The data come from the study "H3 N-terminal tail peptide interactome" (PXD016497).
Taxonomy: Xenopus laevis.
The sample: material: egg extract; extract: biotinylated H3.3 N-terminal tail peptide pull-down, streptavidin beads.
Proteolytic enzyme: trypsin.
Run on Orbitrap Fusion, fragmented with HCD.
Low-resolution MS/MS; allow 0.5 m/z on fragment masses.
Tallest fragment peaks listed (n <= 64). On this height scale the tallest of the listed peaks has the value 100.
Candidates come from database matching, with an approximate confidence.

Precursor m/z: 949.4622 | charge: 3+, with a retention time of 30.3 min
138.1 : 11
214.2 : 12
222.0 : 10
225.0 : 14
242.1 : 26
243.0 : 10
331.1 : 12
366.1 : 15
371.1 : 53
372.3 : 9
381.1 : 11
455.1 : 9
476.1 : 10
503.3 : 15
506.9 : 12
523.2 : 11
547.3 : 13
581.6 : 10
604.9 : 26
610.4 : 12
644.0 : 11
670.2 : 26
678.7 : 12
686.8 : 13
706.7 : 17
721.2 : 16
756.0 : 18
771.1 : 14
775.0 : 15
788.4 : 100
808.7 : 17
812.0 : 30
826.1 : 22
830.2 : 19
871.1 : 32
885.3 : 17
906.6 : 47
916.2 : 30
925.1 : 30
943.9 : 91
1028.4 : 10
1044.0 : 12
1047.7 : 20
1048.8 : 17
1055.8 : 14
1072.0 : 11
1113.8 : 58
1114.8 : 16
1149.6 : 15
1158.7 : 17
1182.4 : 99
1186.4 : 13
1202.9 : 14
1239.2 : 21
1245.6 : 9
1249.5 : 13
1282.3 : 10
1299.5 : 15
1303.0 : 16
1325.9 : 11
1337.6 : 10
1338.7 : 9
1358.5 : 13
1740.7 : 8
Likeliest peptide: IQEIHDQLETTNSEYEKEKLNER
Assignment confidence: 99%
Other candidates: none found
PTMs: none
Calculated mass: 2845.3730 Da
Intensity explained: 42%
Cleavages seen: 12 of 22
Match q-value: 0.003
From protein: 60 kDa heat shock protein, mitochondrial (hspd1.L, A0A1L8EX90)
Location: 371-393
Precursor neutral mass: 2845.365 Da
Order not shown by the fragments: I1-Q2, Q7-E9, T11-S13, E14-Y15, E18-K19, L20-R23
Peak labels: 788.4 -> y6, 916.2 -> y7, 523.2 -> y8^2, 1337.6 -> y10, 547.3 -> y13^3, 1740.7 -> y14, 871.1 -> y14^2, 1055.8 -> y17^2, 1113.8 -> y18^2, 1182.4 -> y19^2, 826.1 -> y20^3, 1303.0 -> y21^2, 242.1 -> b2, 371.1 -> b3, 1158.7 -> b19^2, 1028.4 -> y8-NH3, 1149.6 -> b19-H2O^2, 214.2 -> a2, 1338.7 -> y10 isotope